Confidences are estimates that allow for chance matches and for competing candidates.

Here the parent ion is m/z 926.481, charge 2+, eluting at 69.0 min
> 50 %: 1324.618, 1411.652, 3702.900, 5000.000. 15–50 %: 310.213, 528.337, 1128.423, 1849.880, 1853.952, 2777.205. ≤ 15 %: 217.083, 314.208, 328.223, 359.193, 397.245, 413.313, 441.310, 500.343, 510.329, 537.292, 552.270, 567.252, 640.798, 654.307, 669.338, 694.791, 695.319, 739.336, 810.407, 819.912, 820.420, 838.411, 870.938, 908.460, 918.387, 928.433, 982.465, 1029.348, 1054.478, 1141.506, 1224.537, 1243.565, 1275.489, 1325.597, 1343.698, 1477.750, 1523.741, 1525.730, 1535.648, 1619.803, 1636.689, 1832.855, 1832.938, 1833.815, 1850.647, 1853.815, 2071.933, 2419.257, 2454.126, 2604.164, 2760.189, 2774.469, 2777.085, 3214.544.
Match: ITLISPSGTPSEMISYR (90%)
Modified residues: none | Calculated monoisotopic mass: 1850.9448 Da | Cleavages seen: 5 of 16 | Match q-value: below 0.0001 | Measured neutral mass: 1850.947 Da
Ion assignments: 669.338 [y5], 982.465 [y8], 1324.618 [y12], 1411.652 [y13], 328.223 [b3], 441.310 [b4], 528.337 [b5], 1619.803 [y15-H2O], 810.407 [y15-H2O^2], 310.213 [b3-H2O], 510.329 [b5-H2O], 413.313 [a4], 500.343 [a5], 314.208 [internal-LIS]

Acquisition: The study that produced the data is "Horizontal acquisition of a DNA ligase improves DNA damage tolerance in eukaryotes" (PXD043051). Species of origin: Adineta vaga. Sample details: material: whole animal soluble protein extract. Digestion of the proteins employed trypsin. Spectrometer: timsTOF Pro.